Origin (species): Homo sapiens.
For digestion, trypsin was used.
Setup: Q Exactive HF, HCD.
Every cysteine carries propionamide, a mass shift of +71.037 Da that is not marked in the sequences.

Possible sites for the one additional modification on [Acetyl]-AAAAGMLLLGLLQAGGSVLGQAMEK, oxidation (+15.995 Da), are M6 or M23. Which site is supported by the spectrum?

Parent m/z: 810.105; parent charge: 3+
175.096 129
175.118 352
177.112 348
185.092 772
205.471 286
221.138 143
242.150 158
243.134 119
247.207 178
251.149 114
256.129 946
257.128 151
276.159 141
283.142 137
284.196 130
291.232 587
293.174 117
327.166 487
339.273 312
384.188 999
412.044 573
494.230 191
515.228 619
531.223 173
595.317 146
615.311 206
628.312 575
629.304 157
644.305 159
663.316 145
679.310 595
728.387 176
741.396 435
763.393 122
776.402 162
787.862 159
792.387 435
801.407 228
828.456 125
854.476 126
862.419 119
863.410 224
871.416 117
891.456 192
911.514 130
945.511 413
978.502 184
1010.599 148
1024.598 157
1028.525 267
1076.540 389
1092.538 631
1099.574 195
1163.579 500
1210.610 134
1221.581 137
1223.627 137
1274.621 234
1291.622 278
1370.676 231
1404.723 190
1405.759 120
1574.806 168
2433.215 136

On the basis of b6 at 515.228, y6 at 679.310 and y11 at 1092.538, the site that fits is M23, not M6. The peptide is [Acetyl]-AAAAGMLLLGLLQAGGSVLGQAM[Oxidation]EK; the site is M23.

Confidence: confident
Peak annotations: y2 at 276.159, y4 at 494.230, y6 at 679.310, y7 at 792.387, y8 at 891.456, y9 at 978.502, y11 at 1092.538, y12 at 1163.579, y13 at 1291.622, y14 at 1404.723, y16 at 1574.806, b2 at 185.092, b3 at 256.129, b4 at 327.166, b5 at 384.188, b6 at 515.228, b7 at 628.312, b8 at 741.396, b9 at 854.476, b10 at 911.514, b11 at 1024.598, y6-CH4SO at 615.311, y12-CH4SO at 1099.574, y13-NH3 at 1274.621, int(LQ) at 242.150, int(LLG) at 284.196